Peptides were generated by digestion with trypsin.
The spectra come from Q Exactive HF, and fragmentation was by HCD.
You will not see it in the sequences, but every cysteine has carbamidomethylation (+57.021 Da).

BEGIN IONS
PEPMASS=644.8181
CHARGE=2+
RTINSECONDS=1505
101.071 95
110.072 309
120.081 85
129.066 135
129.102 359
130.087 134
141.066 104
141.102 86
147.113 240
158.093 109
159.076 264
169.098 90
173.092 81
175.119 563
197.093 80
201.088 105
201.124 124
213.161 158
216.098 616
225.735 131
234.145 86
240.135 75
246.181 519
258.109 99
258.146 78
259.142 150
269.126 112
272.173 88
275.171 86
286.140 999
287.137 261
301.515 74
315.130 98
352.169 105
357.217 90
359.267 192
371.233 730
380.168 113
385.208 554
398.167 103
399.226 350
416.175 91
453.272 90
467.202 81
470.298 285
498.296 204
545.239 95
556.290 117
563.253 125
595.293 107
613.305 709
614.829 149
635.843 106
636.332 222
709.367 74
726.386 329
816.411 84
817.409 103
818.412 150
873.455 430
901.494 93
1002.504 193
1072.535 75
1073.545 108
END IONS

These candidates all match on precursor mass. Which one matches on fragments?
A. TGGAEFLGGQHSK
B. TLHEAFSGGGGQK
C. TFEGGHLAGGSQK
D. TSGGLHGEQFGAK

It's A: TGGAEFLGGQHSK. Matched b and y fragment ions: 13 for A, 2 for B, 2 for C and 2 for D.

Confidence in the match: 0.99
Assigned peaks:
y1	147.113
y2	234.145
y5	556.290
y6	613.305
y7	726.386
y8	873.455
y9	1002.504
y10	1073.545
b2	159.076
b3	216.098
b4	287.137
b5	416.175
b6	563.253
y1-H2O	129.102
y1-NH3	130.087
y6-H2O	595.293
y7-NH3	709.367
b2-H2O	141.066
b4-H2O	269.126
b5-H2O	398.167
b6-H2O	545.239
a4	259.142
internal GAE	258.109
internal GGAE	315.130
internal GGQH	380.168
Imm-Q	101.071
Imm-H	110.072
Imm-F	120.081